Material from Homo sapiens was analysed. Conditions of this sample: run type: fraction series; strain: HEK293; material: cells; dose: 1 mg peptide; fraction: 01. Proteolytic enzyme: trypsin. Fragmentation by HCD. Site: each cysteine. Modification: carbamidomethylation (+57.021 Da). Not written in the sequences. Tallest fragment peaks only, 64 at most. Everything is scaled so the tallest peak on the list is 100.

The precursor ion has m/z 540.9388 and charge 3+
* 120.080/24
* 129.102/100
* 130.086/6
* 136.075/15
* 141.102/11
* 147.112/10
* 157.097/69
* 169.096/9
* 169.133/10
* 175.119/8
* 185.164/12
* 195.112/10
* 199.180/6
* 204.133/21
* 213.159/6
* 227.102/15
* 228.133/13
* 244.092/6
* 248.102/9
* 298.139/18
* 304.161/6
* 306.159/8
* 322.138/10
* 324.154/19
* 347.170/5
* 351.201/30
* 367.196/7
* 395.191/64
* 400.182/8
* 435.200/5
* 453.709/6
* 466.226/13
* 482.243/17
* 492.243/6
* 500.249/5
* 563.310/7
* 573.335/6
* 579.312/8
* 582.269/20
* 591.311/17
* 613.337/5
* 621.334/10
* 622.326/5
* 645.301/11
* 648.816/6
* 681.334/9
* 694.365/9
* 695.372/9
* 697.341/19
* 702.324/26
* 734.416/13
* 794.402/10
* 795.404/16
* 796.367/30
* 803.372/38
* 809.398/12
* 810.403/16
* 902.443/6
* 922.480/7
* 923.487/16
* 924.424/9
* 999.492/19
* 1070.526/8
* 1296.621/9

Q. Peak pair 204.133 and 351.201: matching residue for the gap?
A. Measured gap 147.068 versus residue mass 147.068: a match to phenylalanine (F).

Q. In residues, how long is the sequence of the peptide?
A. 15 residues.

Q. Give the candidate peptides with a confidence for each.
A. (+43.01)-IAPPEAPVTGYMFGK
ID confidence: 99%

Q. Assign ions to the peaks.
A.
147.112,y1
204.133,y2
351.201,y3
482.243,y4
645.301,y5
702.324,y6
803.372,y7
902.443,y8
999.492,y9
500.249,y9++
1070.526,y10
1296.621,y12
648.816,y12++
697.341,y13++
157.097,b1
228.133,b2
130.086,y1-NH3
129.102,a1
141.102,internal AP-CO
169.096,internal AP
195.112,internal PP
227.102,internal PE
298.139,internal PEA
322.138,internal TGY
324.154,internal PPE
395.191,internal APPE
492.243,internal PPEAP
591.311,internal PPEAPV
120.080,immonium F
136.075,immonium Y

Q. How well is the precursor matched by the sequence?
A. -4.4 ppm, based on a calculated m/z of 540.9412.

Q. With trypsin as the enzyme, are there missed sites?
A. No missed cleavages.

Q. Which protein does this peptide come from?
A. Poly [ADP-ribose] polymerase 1 (PARP1, P09874), residues 879 to 893.

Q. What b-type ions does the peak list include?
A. b1 and b2.